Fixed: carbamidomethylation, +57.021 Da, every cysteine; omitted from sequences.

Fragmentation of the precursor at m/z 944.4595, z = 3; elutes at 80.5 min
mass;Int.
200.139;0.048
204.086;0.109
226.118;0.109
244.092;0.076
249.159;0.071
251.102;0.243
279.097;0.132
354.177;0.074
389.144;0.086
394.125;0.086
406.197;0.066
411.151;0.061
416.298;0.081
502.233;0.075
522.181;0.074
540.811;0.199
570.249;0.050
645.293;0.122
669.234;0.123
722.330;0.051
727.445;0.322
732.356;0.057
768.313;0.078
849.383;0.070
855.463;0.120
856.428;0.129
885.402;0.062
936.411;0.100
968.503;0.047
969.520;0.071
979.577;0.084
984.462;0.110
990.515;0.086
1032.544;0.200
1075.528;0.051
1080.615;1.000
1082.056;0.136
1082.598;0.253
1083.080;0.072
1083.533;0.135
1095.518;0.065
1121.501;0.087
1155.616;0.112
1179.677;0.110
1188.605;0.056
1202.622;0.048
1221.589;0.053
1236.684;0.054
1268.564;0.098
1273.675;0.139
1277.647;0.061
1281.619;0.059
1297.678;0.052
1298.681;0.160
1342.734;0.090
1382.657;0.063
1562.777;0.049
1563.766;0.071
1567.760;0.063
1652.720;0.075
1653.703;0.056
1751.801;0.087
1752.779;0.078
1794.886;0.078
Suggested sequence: DYDQFVSDIYDKYVPQQPVDIKR [0.90]
Mods: none
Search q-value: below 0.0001
Neutral mass: 2830.357 Da
Order not fixed by the main ion series: D1-Y2, S7-K12, P15-Q17, P18-D20, I21-R23
Peaks accounted for: 416.30 is y3 | 727.45 is y6 | 1080.62 is y9 | 540.81 is y9++ | 1179.68 is y10 | 1342.73 is y11 | 1032.54 is y17++ | 1082.06 is y18++ | 1155.62 is y19++ | 279.10 is b2 | 394.13 is b3 | 522.18 is b4 | 768.31 is b6 | 1652.72 is b13 | 1751.80 is b14 | 200.14 is y3-NH3++ | 251.10 is a2 | 226.12 is int(PQ) | 244.09 is int(DQ) | 354.18 is int(PQQ)

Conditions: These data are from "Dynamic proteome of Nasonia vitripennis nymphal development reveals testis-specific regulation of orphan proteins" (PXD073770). Sampled organism(s): Nasonia vitripennis. Proteins were proteolysed with trypsin. Source instrument: Q Exactive HF.